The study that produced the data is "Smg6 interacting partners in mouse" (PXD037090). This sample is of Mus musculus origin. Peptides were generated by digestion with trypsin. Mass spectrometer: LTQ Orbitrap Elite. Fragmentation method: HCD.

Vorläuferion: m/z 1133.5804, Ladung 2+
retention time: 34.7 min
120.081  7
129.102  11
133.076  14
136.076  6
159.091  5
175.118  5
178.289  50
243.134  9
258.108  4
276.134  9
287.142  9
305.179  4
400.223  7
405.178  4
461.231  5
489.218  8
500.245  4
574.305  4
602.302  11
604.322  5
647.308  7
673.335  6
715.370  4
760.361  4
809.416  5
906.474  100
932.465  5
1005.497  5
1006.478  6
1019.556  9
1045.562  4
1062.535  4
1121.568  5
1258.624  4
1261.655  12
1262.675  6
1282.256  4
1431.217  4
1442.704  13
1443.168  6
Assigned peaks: 305.179 y3 +ASK; 809.416 y7; 906.474 y8 +P; 1019.556 y9 +I; 243.134 b2 +EL; 647.308 b5 +FQE; 129.102 y1-18; 500.245 b4-18; 405.178 int(FQE); 489.218 int(PPYM); 602.302 int(PPYMI); 673.335 int(PPYMIA); 120.081 imm(F); 136.076 imm(Y)
Rank 1: ELFQEMNIELIPPYMIASK (prob. 90%)
Modified residues: none; Elemental formula: C104H164N22O30S2; Precursor mass error: +1.6 ppm; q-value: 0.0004; Protein: Actin-like protein 6A (Actl6a, Q9Z2N8); Species: Mus musculus; Precursor neutral mass: 2265.146 Da